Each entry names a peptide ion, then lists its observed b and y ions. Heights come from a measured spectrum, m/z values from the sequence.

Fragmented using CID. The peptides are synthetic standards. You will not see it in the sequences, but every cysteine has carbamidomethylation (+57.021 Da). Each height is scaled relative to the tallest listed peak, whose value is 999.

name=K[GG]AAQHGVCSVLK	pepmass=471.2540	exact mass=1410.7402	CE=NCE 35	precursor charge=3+
mass/charge|Abund|annotation
147.1128|70|y1
180.1363|20|y3(2+)
257.1426|60|b4(2+)
260.1969|100|y2
303.6676|120|y5(2+)
314.1823|190|b2
325.6721|539|b5(2+)
353.2018|20|y6(2+)
354.1828|300|b6(2+)
359.2653|10|y3
381.7126|60|y7(2+)
385.2194|90|b3
403.7170|220|b7(2+)
446.2973|150|y4
450.2420|500|y8(2+)
483.7323|60|b8(2+)
513.2780|200|b4
514.2713|120|y9(2+)
527.2484|100|b9(2+)
549.7899|999|y10(2+)
576.7826|410|b10(2+)
585.3084|599|y11(2+)
606.3279|460|y5
633.3246|240|b11(2+)
650.3369|180|b5
705.3964|180|y6
707.3583|30|b6
762.4178|699|y7
806.4268|30|b7
899.4767|60|y8
966.4574|10|b8
1152.5579|10|b10

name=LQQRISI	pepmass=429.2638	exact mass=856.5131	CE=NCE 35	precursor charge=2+
mass/charge|Abund|annotation
132.1019|20|y1
219.1339|80|y2
242.1499|400|b2
244.6632|10|y4(2+)
320.2005|350|b5(2+)
332.2180|20|y3
370.2085|60|b3
372.7218|270|y6(2+)
488.3191|110|y4
526.3096|80|b4
616.3777|999|y5
639.3937|460|b5
726.4257|40|b6
744.4363|60|y6

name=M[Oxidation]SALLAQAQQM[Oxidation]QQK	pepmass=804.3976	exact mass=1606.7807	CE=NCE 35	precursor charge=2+
mass/charge|Abund|annotation
235.0747|53|b2
306.1118|146|b3
403.2299|160|y3
419.1959|186|b4
439.2134|13|y7(2+)
532.2800|320|b5
538.7613|107|y9(2+)
550.2654|400|y4
595.3033|40|y10(2+)
603.3171|373|b6
651.8453|80|y11(2+)
678.3239|306|y5
687.3639|93|y12(2+)
731.3756|440|b7
877.4196|666|y7
930.4713|226|b9
1005.4782|746|y8
1058.5299|240|b10
1076.5153|999|y9
1189.5994|440|y10
1205.5653|160|b11
1302.6835|146|y11
1333.6239|27|b12
1461.6825|173|b13

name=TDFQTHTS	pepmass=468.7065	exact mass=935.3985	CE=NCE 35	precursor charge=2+
mass/charge|Abund|annotation
207.0975|50|y2
217.0819|470|b2
344.1565|100|y3
360.6692|260|y6(2+)
364.1503|150|b3
365.6614|40|b6(2+)
416.1852|170|b7(2+)
418.1827|10|y7(2+)
445.2041|320|y4
492.2089|90|b4
573.2627|230|y5
593.2566|40|b5
720.3311|999|y6
730.3155|70|b6
831.3632|20|b7
835.3581|40|y7

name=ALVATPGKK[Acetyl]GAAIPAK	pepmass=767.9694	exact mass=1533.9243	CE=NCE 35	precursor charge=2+
mass/charge|Abund|annotation
284.1969|50|b3
315.2027|500|y3
355.2340|40|b4
369.7291|10|b8(2+)
428.2867|80|y4
454.7818|20|b9(2+)
456.2816|80|b5
483.2926|50|b10(2+)
491.8058|10|y10(2+)
499.3239|30|y5
518.8111|30|b11(2+)
540.3322|230|y11(2+)
553.3344|10|b6
554.3297|40|b12(2+)
570.3610|10|y6
590.8561|150|y12(2+)
610.3559|30|b7
610.8717|80|b13(2+)
626.3746|70|y13(2+)
627.3824|70|y7
659.3981|10|b14(2+)
675.9088|150|y14(2+)
694.9166|20|b15(2+)
732.4509|30|y15(2+)
738.4509|20|b8
797.4880|70|y8
908.5564|50|b9
925.5829|20|y9
965.5778|20|b10
982.6044|50|y10
1036.6150|50|b11
1079.6571|999|y11
1107.6521|70|b12
1180.7048|140|y12
1220.7361|629|b13
1251.7419|80|y13
1350.8103|10|y14
1388.8260|40|b15

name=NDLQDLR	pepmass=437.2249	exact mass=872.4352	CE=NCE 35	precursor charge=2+
mass/charge|Abund|annotation
175.1190|120|y1
230.0771|470|b2
288.2030|599|y2
322.6899|100|y5(2+)
343.1612|669|b3
380.2034|90|y6(2+)
403.2299|470|y3
471.2198|110|b4
531.2885|999|y4
586.2467|290|b5
644.3726|909|y5
699.3308|40|b6
759.3995|50|y6

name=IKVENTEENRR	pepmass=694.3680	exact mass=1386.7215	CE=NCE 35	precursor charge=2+
mass/charge|Abund|annotation
242.1863|71|b2
341.2547|89|b3
352.1777|36|y5(2+)
445.2630|285|y3
459.7230|410|y7(2+)
470.2973|125|b4
524.2443|125|y8(2+)
573.7785|178|y9(2+)
574.3056|285|y4
584.3402|54|b5
607.3122|392|b10(2+)
637.8260|107|y10(2+)
685.3879|999|b6
703.3482|54|y5
814.4305|107|b7
918.4388|161|y7
943.4731|178|b8
1047.4813|36|y8
1057.5160|36|b9
1213.6172|250|b10

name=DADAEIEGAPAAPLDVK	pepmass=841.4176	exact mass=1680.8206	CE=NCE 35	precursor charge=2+
mass/charge|Abund|annotation
502.1780|60|b5
571.3450|410|y5
615.2620|130|b6
642.3821|80|y6
655.3535|20|y13(2+)
744.3046|190|b7
748.3856|40|y15(2+)
801.3261|80|b8
810.4720|999|y8
872.3632|669|b9
881.5091|100|y9
938.5306|310|y10
1040.4531|70|b11
1067.5731|250|y11
1111.4902|330|b12
1180.6572|100|y12
1309.6998|20|y13
1321.6271|30|b14
1436.6539|20|b15
1535.7224|50|b16

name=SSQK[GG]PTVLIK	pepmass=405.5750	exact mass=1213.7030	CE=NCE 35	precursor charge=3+
mass/charge|Abund|annotation
130.6021|40|y2(2+)
147.1128|140|y1
175.0713|200|b2
187.1441|20|y3(2+)
236.6783|30|y4(2+)
260.1969|50|y2
273.1375|799|b4(2+)
303.1299|60|b3
321.6639|50|b5(2+)
335.7285|999|y6(2+)
372.1878|110|b6(2+)
373.2809|210|y3
421.7220|80|b7(2+)
456.7975|160|y7(2+)
472.3493|140|y4
478.2640|130|b8(2+)
520.8268|170|y8(2+)
534.8060|120|b9(2+)
545.2678|360|b4
564.3428|50|y9(2+)
573.3970|140|y5
670.4498|699|y6
955.5207|10|b8